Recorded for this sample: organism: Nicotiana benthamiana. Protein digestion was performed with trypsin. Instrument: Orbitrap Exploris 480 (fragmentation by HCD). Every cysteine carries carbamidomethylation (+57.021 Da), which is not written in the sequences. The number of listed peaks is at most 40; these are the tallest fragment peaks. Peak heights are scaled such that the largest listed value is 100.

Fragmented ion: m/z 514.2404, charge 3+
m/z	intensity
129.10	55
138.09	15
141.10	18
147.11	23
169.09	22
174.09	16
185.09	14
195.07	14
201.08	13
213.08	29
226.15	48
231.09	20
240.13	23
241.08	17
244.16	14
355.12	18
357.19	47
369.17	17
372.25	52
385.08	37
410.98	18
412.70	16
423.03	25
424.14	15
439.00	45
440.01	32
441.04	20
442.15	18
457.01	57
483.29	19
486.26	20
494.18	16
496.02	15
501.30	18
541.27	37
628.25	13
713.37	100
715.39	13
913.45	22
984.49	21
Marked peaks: 147.11: y1 +K | 372.25: y3 +PK | 501.30: y4 +E | 713.37: y6 +PD | 357.19: y6++ | 913.45: y8 +AE | 984.49: y9 +A | 541.27: y10++ +P | 628.25: b6 | 129.10: y1-H2O | 483.29: y4-H2O | 412.70: y7-H2O++ | 241.08: b2-H2O | 355.12: b3-H2O | 442.15: b4-H2O | 231.09: a2 | 240.13: internal PAA | 369.17: internal PAAE
Match: EENSPAAEPDEPKK
Estimated probability: 99%
Formula: C64H101N17O27
Monoisotopic mass: 1539.7053 Da
Matched intensity: 51%
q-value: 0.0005